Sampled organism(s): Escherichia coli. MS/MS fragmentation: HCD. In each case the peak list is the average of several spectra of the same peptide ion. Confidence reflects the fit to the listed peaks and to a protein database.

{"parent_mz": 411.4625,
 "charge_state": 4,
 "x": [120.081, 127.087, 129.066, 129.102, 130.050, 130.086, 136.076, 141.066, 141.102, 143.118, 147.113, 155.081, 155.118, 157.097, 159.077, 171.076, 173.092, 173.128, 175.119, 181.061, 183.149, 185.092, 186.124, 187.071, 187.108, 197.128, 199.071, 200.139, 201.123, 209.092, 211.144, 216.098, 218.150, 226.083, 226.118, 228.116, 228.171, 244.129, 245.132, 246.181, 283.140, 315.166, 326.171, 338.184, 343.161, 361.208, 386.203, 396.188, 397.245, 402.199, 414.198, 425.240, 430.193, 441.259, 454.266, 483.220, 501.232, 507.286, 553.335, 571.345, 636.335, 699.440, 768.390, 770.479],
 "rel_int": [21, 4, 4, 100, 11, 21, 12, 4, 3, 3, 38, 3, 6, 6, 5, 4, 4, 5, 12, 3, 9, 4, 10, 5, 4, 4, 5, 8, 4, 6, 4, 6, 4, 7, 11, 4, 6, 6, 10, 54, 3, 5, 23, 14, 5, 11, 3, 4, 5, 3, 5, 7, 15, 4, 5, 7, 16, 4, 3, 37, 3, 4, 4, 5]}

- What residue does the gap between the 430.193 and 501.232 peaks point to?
  Delta = 71.039; match: alanine (A) (residue mass 71.037).

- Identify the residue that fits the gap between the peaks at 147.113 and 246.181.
  That is a gap of 99.068, so it matches valine (V) (residue mass 99.068).

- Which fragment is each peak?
  y1 +K 147.113 | y2 +V 246.181 | y3 +D 361.208 | y5 +PI 571.345 | y6 +K 699.440 | y7 +A 770.479 | y9^2+ +NE 507.286 | b2 +DK 244.129 | b4 +GE 430.193 | b5 +A 501.232 | y1-18 129.102 | y1-17 130.086 | y2-18 228.171 | y5-18 553.335 | y8-18^2+ 441.259 | b2-18 226.118 | b3-18 283.140 | b5-18 483.220 | a4 402.199 | int. KGE 315.166 | int. PID 326.171 | int. KGEA 386.203 | int. PIDV 425.240 | int. KPID 454.266

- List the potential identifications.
  DKGEAENEAKPIDVK (prob. 99%)

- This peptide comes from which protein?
  NADH-quinone oxidoreductase subunit I (nuoI, P0AFD6), residues 162 to 176.

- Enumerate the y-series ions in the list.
  y1, y2, y3, y5, y6, y7 and y9.